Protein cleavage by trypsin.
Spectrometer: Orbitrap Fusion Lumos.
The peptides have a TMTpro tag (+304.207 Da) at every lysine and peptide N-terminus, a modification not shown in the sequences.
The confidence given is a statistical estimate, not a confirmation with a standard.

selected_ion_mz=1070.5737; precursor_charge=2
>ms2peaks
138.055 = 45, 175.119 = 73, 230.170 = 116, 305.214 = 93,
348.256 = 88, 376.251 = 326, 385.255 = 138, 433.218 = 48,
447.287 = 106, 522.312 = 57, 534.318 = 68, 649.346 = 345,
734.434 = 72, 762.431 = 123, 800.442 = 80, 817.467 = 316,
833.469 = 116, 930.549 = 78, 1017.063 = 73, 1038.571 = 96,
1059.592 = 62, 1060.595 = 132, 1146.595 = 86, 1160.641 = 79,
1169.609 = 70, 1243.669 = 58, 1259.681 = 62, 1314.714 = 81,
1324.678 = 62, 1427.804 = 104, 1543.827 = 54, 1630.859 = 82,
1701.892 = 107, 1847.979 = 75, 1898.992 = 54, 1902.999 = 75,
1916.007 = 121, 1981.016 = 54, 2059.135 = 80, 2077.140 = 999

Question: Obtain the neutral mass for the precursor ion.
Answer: Computed: 2139.133 Da. Method: (m/z − 1.00728) × 2.

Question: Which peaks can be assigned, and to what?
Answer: 175.119 (y1 +R); 385.255 (y3 +PI); 522.312 (y4 +H); 817.467 (y7 +PPT); 930.549 (y8 +L); 1059.592 (y9 +E); 1160.641 (y10 +T); 376.251 (b1 +A); 447.287 (b2 +A); 534.318 (b3 +S); 649.346 (b4 +D); 762.431 (b5 +I); 833.469 (b6 +A); 800.442 (y7-NH3); 1243.669 (y11-CH4SO); 1314.714 (y12-CH4SO); 1427.804 (y13-CH4SO); 1146.595 (b9-CH4SO); 1259.681 (b10-CH4SO); 348.256 (a1); 734.434 (a5); 1038.571 (prec-CH4SO++); 433.218 (internal-PPTH); 305.214 (whole tag)

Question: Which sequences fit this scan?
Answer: AASDIAM[+15.9949]TELPPTHPIR (prob. 99%)

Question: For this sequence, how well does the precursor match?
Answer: The theoretical m/z is 1070.5732, which gives an error of +0.5 ppm.

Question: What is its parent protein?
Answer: 14-3-3 protein epsilon (Ywhae, P62259), residues 154 to 170.

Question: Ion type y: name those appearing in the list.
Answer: y1, y3, y4, y7, y8, y9 and y10.

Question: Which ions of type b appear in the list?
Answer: b1, b2, b3, b4, b5 and b6.